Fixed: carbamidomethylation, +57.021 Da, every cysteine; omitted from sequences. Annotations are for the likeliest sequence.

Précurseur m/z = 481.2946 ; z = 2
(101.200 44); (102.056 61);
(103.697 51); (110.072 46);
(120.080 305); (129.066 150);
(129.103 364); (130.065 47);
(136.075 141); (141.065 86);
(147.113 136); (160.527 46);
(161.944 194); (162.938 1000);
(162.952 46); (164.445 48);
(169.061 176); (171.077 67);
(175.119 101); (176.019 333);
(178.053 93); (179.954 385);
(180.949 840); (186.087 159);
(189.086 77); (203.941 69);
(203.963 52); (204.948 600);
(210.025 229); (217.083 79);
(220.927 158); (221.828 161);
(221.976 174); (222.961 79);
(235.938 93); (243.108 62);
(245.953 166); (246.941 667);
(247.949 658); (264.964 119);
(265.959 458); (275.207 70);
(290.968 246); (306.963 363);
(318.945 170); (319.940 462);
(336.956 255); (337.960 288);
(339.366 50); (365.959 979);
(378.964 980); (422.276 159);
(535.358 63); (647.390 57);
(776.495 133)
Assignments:
ion	m/z
y1	147.11
y2	275.21
y3	422.28
y4	535.36
y7	776.50
b2	186.09
b3	243.11
y1-H2O	129.10
b2-NH3	169.06
Imm-F	120.08
Assignment: GQGALLFKK
Certainty: 90%
Modified residues: none
Molecular formula: C45H76N12O11
Precursor mass error: -1.0 ppm
Backbone bonds with an ion: 6 of 8
Measured neutral mass: 960.575 Da
Residues the ladder does not order: G1-Q2, A4-L5

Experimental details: Protease for the digest: trypsin. These spectra were measured on Orbitrap Fusion. Fragments with a clear isotope pattern were recalculated as singly charged ions.